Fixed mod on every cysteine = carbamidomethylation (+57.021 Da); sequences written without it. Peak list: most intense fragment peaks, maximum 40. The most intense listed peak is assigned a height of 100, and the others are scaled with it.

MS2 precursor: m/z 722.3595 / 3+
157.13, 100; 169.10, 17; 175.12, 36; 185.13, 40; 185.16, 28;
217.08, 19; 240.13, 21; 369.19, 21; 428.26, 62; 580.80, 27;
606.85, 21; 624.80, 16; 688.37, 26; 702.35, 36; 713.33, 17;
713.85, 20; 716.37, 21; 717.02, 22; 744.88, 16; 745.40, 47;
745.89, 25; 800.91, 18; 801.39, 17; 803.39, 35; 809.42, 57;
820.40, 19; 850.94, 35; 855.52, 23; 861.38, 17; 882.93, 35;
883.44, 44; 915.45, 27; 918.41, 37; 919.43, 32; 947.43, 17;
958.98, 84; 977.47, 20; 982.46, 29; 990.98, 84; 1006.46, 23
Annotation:
ion	m/z
y1+ +R	175.12
y7+	855.52
y7++	428.26
y10++ +Q[+0.9840]ID	606.85
y11++ +Y	688.37
y12++ +N	745.40
y13++ +Q	809.42
y14++ +M[+15.9949]	882.93
y16++ +SE	990.98
b2+ +AI	185.13
y13-NH3++	800.91
y14-CH4SO++	850.94
y16-CH4SO++	958.98
y16-NH3++	982.46
a2+	157.13
prec-H2O+++	716.37
SE internal	217.08
y14++ 13C	883.44
Best hit: AISEM[+15.9949]QNYQ[+0.9840]IDSRPIQVR (0.85)
Chemical formula: C91H149N27O32S
Mass error: -0.7 ppm
Cleavages seen: 8 of 17
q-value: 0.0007
Protein: RRM domain-containing protein (Esi_0283_0009, D8LK87)
Position in protein: 193-210
Observed mass: 2164.057 Da

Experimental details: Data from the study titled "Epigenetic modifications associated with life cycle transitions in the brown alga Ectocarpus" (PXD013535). Organism: Ectocarpus siliculosus. Sample details: strain: Ec32; material: histones from isolated nuclei; extract: acid-extracted histones, SDS-PAGE gel band, protease digest. Digest: trypsin. MS2 spectra: HCD, acquired on Q Exactive HF-X.